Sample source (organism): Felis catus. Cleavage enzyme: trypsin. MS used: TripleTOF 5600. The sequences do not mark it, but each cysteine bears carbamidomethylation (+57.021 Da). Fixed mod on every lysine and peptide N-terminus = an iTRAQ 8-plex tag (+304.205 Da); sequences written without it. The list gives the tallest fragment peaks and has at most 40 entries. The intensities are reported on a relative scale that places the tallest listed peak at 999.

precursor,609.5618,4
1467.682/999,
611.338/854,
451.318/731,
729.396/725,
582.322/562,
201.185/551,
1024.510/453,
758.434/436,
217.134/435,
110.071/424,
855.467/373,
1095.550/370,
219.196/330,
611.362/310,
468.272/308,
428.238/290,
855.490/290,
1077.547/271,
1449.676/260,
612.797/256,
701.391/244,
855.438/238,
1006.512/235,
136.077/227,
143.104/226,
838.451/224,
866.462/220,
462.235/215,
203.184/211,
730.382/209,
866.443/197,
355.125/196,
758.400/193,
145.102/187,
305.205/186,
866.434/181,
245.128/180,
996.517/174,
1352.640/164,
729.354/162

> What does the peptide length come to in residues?
15 amino acid residues.

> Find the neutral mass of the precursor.
Evaluating 4 × (m/z − 1.00728) gives 2434.218 Da.

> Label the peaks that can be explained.
110.071 is immonium H, 136.077 is immonium Y, 217.134 is int. PF-CO, 245.128 is int. PF, 428.238 is y4^2+, 451.318 is y1, 462.235 is b5^2+, 468.272 is b1, 582.322 is b2, 611.338 is y2, 612.797 is b8^2+, 701.391 is a3, 729.396 is b3, 838.451 is y4-NH3, 855.467 is y4, 866.443 is b4, 996.517 is a6, 1006.512 is b6-H2O, 1024.510 is b6, 1077.547 is b7-H2O, 1095.550 is b7, 1352.640 is b9, 1449.676 is b10-H2O, 1467.682 is b10

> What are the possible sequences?
YNFHGTAEQDLPFCK (0.99)

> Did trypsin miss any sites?
No missed cleavages.

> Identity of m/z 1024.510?
The signal at m/z 1024.510 is annotated b6: the first 6 residues (YNFHGT), charge 1+.